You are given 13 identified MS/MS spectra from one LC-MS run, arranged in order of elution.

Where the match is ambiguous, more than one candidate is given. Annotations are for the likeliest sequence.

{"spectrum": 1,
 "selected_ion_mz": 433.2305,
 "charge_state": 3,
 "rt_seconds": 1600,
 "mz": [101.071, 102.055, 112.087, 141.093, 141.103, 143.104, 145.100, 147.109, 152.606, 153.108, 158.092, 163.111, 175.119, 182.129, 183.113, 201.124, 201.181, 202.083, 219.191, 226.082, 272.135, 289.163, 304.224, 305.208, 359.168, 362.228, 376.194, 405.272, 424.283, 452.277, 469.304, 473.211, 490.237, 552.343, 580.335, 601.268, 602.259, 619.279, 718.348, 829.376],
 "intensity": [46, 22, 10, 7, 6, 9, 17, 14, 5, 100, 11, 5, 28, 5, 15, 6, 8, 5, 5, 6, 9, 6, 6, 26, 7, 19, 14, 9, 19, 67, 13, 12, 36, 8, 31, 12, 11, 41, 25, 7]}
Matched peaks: 175.119 is y1 | 289.163 is y2 | 376.194 is y3 | 490.237 is y4 | 619.279 is y5 | 718.348 is y6 | 452.277 is b1 | 580.335 is b2 | 158.092 is y1-NH3 | 272.135 is y2-NH3 | 359.168 is y3-NH3 | 473.211 is y4-NH3 | 601.268 is y5-H2O | 829.376 is y7-NH3 | 424.283 is a1 | 552.343 is a2 | 202.083 is internal NS | 101.071 is Imm-Q | 102.055 is Imm-E | 112.087 is Imm-R-NH3
Top candidate: [iTRAQ8plex]-FQVENSNR - 99%
Elemental formula: C48[13C]7H88N17[15N]O18; Monoisotopic mass: 1296.6729 Da; Precursor mass error: -2.5 ppm; Matched intensity: 59%; Bonds covered: 7 of 7

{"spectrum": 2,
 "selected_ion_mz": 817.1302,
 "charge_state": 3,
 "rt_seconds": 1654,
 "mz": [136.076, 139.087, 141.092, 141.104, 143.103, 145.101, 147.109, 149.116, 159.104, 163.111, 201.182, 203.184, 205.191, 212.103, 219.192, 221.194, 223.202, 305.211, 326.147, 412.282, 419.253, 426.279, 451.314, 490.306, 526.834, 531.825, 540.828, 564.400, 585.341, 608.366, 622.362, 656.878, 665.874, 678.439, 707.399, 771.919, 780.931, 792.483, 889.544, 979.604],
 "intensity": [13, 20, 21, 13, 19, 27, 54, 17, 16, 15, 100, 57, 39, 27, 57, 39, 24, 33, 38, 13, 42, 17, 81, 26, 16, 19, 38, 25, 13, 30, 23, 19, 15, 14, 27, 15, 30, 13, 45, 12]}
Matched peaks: 451.314 is y1 | 564.400 is y2 | 678.439 is y3 | 792.483 is y4 | 889.544 is y5 | 419.253 is b1 | 426.279 is b2++ | 979.604 is b3 | 490.306 is b3++ | 540.828 is b4++ | 622.362 is b5++ | 665.874 is b6++ | 780.931 is b8++ | 531.825 is b4-H2O++ | 656.878 is b6-H2O++ | 707.399 is b7-H2O++ | 771.919 is b8-H2O++ | 212.103 is internal PN | 136.076 is Imm-Y | 305.211 is whole tag
Top candidate: [iTRAQ8plex]-NK[iTRAQ8plex]QTYSTEPNNLK[iTRAQ8plex] - 99%
Elemental formula: C86[13C]21H177N28[15N]3O33; Monoisotopic mass: 2448.3741 Da; Precursor mass error: -2.2 ppm; Matched intensity: 46%; Bonds covered: 11 of 12

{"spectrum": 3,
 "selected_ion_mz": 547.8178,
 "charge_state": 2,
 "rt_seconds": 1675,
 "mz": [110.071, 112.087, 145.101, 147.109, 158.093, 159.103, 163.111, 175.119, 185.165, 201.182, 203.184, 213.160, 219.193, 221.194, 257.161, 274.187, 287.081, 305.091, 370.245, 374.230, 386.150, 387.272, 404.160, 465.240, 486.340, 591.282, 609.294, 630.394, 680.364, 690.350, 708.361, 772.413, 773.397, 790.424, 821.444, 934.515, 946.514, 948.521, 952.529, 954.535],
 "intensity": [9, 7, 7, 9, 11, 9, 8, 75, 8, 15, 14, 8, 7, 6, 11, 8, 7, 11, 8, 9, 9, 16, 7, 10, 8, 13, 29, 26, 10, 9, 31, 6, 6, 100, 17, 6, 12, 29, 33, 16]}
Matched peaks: 175.119 is y1 | 274.187 is y2 | 387.272 is y3 | 486.340 is y4 | 630.394 is y6 | 465.240 is b1 | 609.294 is b3 | 708.361 is b4 | 821.444 is b5 | 158.093 is y1-NH3 | 257.161 is y2-NH3 | 370.245 is y3-NH3 | 591.282 is b3-H2O | 690.350 is b4-H2O | 185.165 is internal VL-CO | 213.160 is internal VL | 112.087 is Imm-R-NH3
Top candidate: [iTRAQ8plex]-C[Carbamidomethyl]GSVLVR - 99%
Elemental formula: C39[13C]7H83N14[15N]O13S; Monoisotopic mass: 1093.6221 Da; Precursor mass error: -0.9 ppm; Matched intensity: 46%; Bonds covered: 5 of 6

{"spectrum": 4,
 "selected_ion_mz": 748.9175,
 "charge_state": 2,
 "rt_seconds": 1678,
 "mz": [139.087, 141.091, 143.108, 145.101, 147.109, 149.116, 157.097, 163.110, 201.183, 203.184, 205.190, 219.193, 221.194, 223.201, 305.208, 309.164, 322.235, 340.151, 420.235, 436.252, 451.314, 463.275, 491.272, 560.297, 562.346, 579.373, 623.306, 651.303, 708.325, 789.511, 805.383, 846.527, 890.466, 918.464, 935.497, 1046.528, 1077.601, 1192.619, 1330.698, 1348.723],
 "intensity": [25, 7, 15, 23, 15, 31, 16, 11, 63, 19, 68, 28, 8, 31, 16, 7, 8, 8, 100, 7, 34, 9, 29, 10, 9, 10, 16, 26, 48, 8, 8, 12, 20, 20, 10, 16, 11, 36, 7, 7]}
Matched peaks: 451.314 is y1 | 579.373 is y2 | 789.511 is y4 | 846.527 is y5 | 1077.601 is y7 | 420.235 is b1 | 491.272 is b2 | 651.303 is b3 | 708.325 is b4 | 805.383 is b5 | 918.464 is b6 | 1046.528 is b7 | 562.346 is y2-NH3 | 463.275 is a2 | 623.306 is a3 | 890.466 is a6 | 305.208 is whole tag
Top candidate: [iTRAQ8plex]-DAC[Carbamidomethyl]GPLQK[iTRAQ8plex] - 99%
Elemental formula: C50[13C]14H109N17[15N]2O19S; Monoisotopic mass: 1495.8278 Da; Precursor mass error: -4.9 ppm; Matched intensity: 46%; Bonds covered: 7 of 7

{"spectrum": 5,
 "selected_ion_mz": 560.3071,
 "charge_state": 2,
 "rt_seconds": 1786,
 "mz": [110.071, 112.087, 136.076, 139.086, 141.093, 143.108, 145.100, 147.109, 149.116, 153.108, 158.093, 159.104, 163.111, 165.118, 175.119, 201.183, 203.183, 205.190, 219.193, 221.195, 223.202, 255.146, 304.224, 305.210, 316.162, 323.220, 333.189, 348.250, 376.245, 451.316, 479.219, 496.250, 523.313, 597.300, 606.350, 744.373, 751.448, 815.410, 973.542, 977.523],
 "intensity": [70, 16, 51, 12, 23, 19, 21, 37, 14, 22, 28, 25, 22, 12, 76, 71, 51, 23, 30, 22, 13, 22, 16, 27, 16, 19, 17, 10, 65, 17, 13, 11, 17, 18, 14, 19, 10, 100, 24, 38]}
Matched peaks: 175.119 is y1 | 333.189 is y3 | 496.250 is y4 | 597.300 is y5 | 744.373 is y6 | 376.245 is b1 | 523.313 is b2 | 158.093 is y1-NH3 | 316.162 is y3-NH3 | 479.219 is y4-NH3 | 606.350 is b3-H2O | 348.250 is a1 | 112.087 is Imm-R-NH3 | 136.076 is Imm-Y
Top candidate: [iTRAQ8plex]-AFTYGTR - 98%
Elemental formula: C44[13C]7H78N13[15N]O14; Monoisotopic mass: 1118.6027 Da; Precursor mass error: -2.7 ppm; Matched intensity: 33%; Bonds covered: 5 of 6

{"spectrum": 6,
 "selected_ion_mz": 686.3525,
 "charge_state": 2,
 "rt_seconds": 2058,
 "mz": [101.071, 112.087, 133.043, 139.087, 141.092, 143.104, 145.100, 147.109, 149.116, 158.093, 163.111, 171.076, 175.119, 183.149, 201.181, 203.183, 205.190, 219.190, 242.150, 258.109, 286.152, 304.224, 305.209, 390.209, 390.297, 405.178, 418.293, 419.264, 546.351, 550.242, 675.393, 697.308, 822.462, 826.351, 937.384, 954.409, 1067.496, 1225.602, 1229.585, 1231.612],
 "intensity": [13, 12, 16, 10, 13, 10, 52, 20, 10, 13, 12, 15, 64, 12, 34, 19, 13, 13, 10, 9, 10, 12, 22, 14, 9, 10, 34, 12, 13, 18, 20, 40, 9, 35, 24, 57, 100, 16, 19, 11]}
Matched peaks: 175.119 is y1 | 390.209 is y3 | 550.242 is y4 | 697.308 is y5 | 826.351 is y6 | 954.409 is y7 | 418.293 is b1 | 546.351 is b2 | 675.393 is b3 | 822.462 is b4 | 158.093 is y1-NH3 | 286.152 is y2-NH3 | 937.384 is y7-NH3 | 390.297 is a1 | 258.109 is internal QE | 405.178 is internal QEF | 101.071 is Imm-Q | 112.087 is Imm-R-NH3 | 133.043 is Imm-C(cam)
Top candidate: [iTRAQ8plex]-IQEFC[Carbamidomethyl]SQR - 99%
Elemental formula: C51[13C]7H94N17[15N]O18S; Monoisotopic mass: 1370.6919 Da; Precursor mass error: -1.1 ppm; Matched intensity: 49%; Bonds covered: 6 of 7

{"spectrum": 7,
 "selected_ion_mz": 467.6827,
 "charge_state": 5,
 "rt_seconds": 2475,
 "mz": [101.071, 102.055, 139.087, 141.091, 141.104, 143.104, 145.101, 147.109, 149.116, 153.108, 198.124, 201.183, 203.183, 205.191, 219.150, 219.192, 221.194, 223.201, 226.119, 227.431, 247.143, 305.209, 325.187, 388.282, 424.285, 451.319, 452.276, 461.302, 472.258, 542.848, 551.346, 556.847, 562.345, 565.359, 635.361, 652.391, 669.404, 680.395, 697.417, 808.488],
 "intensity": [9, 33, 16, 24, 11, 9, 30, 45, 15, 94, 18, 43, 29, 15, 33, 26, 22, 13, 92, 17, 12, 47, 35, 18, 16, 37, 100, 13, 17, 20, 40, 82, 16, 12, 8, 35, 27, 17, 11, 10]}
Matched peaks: 451.319 is y1 | 565.359 is y2 | 652.391 is y3 | 452.276 is b1 | 551.346 is b2 | 680.395 is b3 | 556.847 is b4++ | 669.404 is b6++ | 635.361 is y3-NH3 | 424.285 is a1 | 325.187 is internal PQV | 101.071 is Imm-Q | 102.055 is Imm-E | 305.209 is whole tag
Top candidate: [iTRAQ8plex]-FVEK[iTRAQ8plex]PQVFVSNK[iTRAQ8plex] - 99%
Elemental formula: C88[13C]21H176N25[15N]3O27; Monoisotopic mass: 2333.3875 Da; Precursor mass error: -4.5 ppm; Matched intensity: 43%; Bonds covered: 8 of 11

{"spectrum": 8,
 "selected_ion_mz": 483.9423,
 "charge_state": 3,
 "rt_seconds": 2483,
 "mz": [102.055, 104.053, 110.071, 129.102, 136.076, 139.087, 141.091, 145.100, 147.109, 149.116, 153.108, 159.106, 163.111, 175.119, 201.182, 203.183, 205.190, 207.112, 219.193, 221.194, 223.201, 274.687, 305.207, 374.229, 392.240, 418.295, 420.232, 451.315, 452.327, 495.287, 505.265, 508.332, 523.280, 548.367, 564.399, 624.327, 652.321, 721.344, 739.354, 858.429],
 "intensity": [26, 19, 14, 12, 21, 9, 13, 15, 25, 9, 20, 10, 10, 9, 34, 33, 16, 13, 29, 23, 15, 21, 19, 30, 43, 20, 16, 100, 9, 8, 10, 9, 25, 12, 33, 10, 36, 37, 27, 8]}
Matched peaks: 451.315 is y1 | 564.399 is y2 | 392.240 is b1 | 523.280 is b2 | 652.321 is b3 | 739.354 is b4 | 505.265 is b2-H2O | 721.344 is b4-H2O | 495.287 is a2 | 624.327 is a3 | 102.055 is Imm-E | 104.053 is Imm-M
Top candidate: [iTRAQ8plex]-SMESFLK[iTRAQ8plex] - 99%
Elemental formula: C51[13C]14H108N14[15N]2O18S; Monoisotopic mass: 1448.8159 Da; Precursor mass error: -7.4 ppm; Matched intensity: 44%; Bonds covered: 6 of 6

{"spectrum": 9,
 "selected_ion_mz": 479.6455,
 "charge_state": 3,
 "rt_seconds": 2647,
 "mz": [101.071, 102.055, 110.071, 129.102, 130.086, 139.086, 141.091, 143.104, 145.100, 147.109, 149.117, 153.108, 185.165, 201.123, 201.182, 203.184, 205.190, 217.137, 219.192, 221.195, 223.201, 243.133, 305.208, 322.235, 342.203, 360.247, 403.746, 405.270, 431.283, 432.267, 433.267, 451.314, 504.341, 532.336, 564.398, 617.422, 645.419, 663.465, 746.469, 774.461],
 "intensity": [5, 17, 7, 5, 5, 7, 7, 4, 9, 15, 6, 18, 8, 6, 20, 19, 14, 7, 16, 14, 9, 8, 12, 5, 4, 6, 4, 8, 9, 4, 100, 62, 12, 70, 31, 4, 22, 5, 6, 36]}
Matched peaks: 451.314 is y1 | 564.398 is y2 | 663.465 is y3 | 433.267 is b1 | 532.336 is b2 | 645.419 is b3 | 774.461 is b4 | 405.270 is a1 | 504.341 is a2 | 617.422 is a3 | 746.469 is a4 | 243.133 is internal LE | 101.071 is Imm-Q | 102.055 is Imm-E | 305.208 is whole tag
Top candidate: [iTRAQ8plex]-QVLEVLK[iTRAQ8plex] - 99%
Elemental formula: C52[13C]14H117N15[15N]2O17; Monoisotopic mass: 1435.9224 Da; Precursor mass error: -5.4 ppm; Matched intensity: 64%; Bonds covered: 6 of 6

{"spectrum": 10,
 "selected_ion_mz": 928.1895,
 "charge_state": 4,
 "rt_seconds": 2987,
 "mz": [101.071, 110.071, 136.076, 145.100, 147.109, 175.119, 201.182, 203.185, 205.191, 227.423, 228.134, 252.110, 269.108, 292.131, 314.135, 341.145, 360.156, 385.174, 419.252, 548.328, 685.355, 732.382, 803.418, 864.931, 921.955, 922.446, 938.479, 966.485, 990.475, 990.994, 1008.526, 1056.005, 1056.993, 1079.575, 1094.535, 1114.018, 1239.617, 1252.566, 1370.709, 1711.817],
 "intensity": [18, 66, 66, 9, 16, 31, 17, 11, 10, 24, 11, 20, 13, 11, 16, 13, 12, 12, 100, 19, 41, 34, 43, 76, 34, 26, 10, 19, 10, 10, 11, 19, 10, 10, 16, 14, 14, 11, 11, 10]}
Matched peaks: 175.119 is y1 | 548.328 is y4 | 685.355 is y11++ | 864.931 is y14++ | 921.955 is y15++ | 990.475 is y16++ | 1056.005 is y17++ | 419.252 is b1 | 732.382 is b4 | 803.418 is b5 | 966.485 is b6 | 1094.535 is b7 | 1008.526 is y8-NH3 | 1079.575 is y9-NH3 | 1239.617 is y10-NH3 | 1711.817 is y14-NH3 | 228.134 is internal LN | 252.110 is internal HN | 269.108 is internal MH | 292.131 is internal YQ | 314.135 is internal PTD | 360.156 is internal PFD | 385.174 is internal PTDA | 101.071 is Imm-Q | 110.071 is Imm-H | 136.076 is Imm-Y
Top candidate: [iTRAQ8plex]-NPTDAYQLNYDMHNPFDIC[Carbamidomethyl]AASYRPIYR - 90%
Elemental formula: C158[13C]7H241N44[15N]O49S2; Monoisotopic mass: 3708.7396 Da; Precursor mass error: -2.9 ppm; Matched intensity: 79%; Bonds covered: 12 of 27

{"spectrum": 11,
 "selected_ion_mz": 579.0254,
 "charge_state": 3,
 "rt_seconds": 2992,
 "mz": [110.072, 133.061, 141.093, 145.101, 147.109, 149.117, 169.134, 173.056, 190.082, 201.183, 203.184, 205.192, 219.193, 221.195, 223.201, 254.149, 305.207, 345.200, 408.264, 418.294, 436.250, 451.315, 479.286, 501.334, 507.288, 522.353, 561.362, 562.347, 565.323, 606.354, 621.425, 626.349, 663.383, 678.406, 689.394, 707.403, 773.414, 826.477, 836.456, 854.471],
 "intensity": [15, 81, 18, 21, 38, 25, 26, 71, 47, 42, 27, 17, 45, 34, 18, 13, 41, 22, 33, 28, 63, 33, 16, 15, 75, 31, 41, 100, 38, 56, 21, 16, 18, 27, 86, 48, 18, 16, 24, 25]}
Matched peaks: 451.315 is y1 | 522.353 is y2 | 621.425 is y3 | 408.264 is y5++ | 418.294 is b1 | 565.323 is b2 | 678.406 is b3
Top candidate: [iTRAQ8plex]-IM[Oxidation]LLEPPVAK[iTRAQ8plex] - 90%
Elemental formula: C66[13C]14H139N17[15N]2O20S; Monoisotopic mass: 1734.0575 Da; Precursor mass error: -1.8 ppm; Matched intensity: 15%; Bonds covered: 7 of 9

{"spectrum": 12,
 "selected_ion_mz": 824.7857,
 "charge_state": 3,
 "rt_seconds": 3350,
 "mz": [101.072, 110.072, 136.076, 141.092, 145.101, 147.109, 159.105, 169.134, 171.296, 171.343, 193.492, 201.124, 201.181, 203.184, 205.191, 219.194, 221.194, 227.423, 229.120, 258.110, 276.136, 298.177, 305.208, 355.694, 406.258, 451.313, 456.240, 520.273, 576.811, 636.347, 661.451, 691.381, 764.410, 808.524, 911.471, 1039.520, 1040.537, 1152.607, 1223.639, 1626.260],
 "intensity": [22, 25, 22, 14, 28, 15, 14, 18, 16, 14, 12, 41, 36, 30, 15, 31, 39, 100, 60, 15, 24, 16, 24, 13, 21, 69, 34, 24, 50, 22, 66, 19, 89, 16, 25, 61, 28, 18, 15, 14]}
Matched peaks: 451.313 is y1 | 406.258 is b1 | 636.347 is b3 | 764.410 is b4 | 911.471 is b5 | 1039.520 is b6 | 1152.607 is b7 | 1223.639 is b8 | 691.381 is y3-NH3 | 305.208 is whole tag
Top candidate: [iTRAQ8plex]-TTEQFQLAVEALEQEK[iTRAQ8plex] - 99%
Elemental formula: C95[13C]14H178N26[15N]2O36; Monoisotopic mass: 2471.3369 Da; Precursor mass error: -0.7 ppm; Matched intensity: 30%; Bonds covered: 8 of 15

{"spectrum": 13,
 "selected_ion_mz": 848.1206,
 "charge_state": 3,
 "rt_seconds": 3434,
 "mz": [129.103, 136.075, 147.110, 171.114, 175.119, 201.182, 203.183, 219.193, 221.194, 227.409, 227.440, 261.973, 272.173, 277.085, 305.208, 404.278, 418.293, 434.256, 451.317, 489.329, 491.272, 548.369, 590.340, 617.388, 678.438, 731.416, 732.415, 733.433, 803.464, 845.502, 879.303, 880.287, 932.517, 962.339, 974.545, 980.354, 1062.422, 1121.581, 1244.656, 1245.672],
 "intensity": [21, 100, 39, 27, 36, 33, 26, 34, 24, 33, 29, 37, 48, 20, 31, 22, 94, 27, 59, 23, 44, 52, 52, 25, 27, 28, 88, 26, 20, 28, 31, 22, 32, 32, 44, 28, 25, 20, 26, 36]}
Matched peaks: 451.317 is y1 | 678.438 is y3 | 418.293 is b1 | 489.329 is b2 | 617.388 is b3 | 732.415 is b4 | 845.502 is b5 | 974.545 is b6 | 1121.581 is b7 | 136.075 is Imm-Y | 305.208 is whole tag
Top candidate: [iTRAQ8plex]-IAQDLEM[Oxidation]YGVNYFNIK[iTRAQ8plex] - 99%
Elemental formula: C102[13C]14H180N26[15N]2O33S; Monoisotopic mass: 2541.3399 Da; Precursor mass error: +0.0 ppm; Matched intensity: 37%; Bonds covered: 9 of 15

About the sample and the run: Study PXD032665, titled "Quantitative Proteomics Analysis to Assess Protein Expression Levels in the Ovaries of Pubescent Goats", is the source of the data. The sample was prepared from Capra hircus. Sample details: strain: Anhui white goat; material: ovary; itraq mix: prepubertal and pubertal ovaries. Proteins were cut into peptides with trypsin. The peptides were measured on Q Exactive HF.